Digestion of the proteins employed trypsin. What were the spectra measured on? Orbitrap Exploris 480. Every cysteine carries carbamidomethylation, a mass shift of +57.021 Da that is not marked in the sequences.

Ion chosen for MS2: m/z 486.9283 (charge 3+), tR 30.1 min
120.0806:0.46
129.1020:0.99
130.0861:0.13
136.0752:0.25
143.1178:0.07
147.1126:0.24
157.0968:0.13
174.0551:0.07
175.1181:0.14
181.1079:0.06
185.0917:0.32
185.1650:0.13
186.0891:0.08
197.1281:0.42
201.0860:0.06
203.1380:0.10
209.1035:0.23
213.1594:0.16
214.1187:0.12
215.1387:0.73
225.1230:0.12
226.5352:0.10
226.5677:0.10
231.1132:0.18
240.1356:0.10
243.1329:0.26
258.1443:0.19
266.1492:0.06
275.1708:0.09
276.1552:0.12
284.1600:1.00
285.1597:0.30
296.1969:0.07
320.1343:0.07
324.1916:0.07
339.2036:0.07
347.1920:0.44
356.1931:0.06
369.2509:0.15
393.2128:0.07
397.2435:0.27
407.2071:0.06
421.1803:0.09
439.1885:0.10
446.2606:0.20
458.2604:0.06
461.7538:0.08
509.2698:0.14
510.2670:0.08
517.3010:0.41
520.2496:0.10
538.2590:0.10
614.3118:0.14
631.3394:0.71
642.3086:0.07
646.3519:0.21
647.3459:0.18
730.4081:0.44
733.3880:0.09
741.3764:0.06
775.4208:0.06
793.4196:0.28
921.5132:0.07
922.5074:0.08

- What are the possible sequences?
  HAETVKFETQLR (prob. 99%)

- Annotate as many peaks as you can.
  175.12 y1 +R; 517.30 y4 +TQL; 646.35 y5 +E; 793.42 y6 +F; 921.51 y7 +K; 209.10 b2 +HA; 439.19 b4 +ET; 538.26 b5 +V; 775.42 y6-18; 320.13 b3-18; 421.18 b4-18; 520.25 b5-18; 181.11 a2; 510.27 a5; 120.08 imm. F
Likely also present: ELVNAVAEK (2+), giving 147.11 y1; 243.13 b2; 276.16 y2; 347.19 y3; 446.26 y4; 631.34 y6; 730.41 y7